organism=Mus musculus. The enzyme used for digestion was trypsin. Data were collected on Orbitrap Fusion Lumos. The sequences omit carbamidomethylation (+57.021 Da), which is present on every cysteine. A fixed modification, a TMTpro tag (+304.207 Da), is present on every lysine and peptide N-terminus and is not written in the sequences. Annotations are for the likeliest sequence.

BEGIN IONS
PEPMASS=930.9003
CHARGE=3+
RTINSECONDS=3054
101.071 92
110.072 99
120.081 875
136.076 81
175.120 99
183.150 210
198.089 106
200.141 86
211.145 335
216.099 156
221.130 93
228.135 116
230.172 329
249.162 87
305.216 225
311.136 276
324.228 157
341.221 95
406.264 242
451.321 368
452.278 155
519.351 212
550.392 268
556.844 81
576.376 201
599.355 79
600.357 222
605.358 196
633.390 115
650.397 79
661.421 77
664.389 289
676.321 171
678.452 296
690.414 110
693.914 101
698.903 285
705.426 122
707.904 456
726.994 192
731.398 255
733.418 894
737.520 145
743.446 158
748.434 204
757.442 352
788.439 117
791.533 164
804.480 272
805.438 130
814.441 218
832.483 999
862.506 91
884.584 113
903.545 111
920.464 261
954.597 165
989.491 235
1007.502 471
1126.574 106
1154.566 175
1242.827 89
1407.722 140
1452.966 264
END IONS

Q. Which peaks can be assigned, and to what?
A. immonium Q = 101.071 | immonium F = 120.081 | immonium Y = 136.076 | cleaved tag = 305.216 | int. PLI = 324.228 | int. IQV = 341.221 | y1 = 451.321 | y2 = 550.392 | b4(2+) = 556.844 | b5(2+) = 600.357 | y3-NH3 = 661.421 | b6(2+) = 664.389 | y3 = 678.452 | b7-H2O(2+) = 698.903 | b7(2+) = 707.904 | b1 = 737.520 | b8-H2O(2+) = 748.434 | b8(2+) = 757.442 | y4 = 791.533 | b10(2+) = 862.506 | b2 = 884.584 | y5 = 954.597

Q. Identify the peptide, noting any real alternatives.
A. KFPMSQSVPLIYIQVK (confidence 99%)

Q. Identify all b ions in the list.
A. b1, b2, b4, b5, b6, b7, b8 and b10.

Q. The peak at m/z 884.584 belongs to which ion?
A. m/z 884.584, ion b2, the first 2 residues (KF), charge 1+.

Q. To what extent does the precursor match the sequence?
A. m/z (calc) = 930.8972; error = +3.3 ppm.